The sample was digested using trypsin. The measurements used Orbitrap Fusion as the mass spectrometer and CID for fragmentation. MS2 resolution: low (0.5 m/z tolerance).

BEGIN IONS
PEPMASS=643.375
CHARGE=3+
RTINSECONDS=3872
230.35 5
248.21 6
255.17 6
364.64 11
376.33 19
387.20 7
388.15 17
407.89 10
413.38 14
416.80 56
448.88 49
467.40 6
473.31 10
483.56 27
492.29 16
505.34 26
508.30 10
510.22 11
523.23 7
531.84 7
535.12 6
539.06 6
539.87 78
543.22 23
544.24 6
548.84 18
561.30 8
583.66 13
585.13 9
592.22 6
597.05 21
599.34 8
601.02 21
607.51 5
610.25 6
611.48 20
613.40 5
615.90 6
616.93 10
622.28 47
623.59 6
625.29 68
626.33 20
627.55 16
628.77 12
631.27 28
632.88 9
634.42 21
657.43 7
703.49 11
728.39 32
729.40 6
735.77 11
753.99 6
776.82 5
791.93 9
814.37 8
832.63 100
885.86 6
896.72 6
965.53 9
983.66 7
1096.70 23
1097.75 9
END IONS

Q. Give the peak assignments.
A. [(376.33, "y1"), (505.34, "y2"), (634.42, "y3"), (832.63, "y5"), (416.80, "y5 2+"), (473.31, "y6 2+"), (601.02, "y9 2+"), (657.43, "b4"), (728.39, "b5"), (413.38, "b6 2+"), (896.72, "b7"), (448.88, "b7 2+"), (983.66, "b8"), (492.29, "b8 2+"), (1096.70, "b9"), (548.84, "b9 2+"), (483.56, "b8-H2O 2+"), (539.87, "b9-H2O 2+"), (703.49, "b12-H2O 2+"), (729.40, "b5 isotope"), (1097.75, "b9 isotope")]

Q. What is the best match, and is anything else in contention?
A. [TMT6plex]-SLGK[Acetyl]APASLPTEEK[TMT6plex] [0.99]

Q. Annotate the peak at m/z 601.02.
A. Ion: y9 2+. m/z: 601.02. Corresponds to the last 9 residues (PASLPTEEK), charge 2+.

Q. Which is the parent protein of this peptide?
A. Histone-lysine N-methyltransferase, H3 lysine-36 specific (NSD1, Q96L73), residues 2602 to 2615.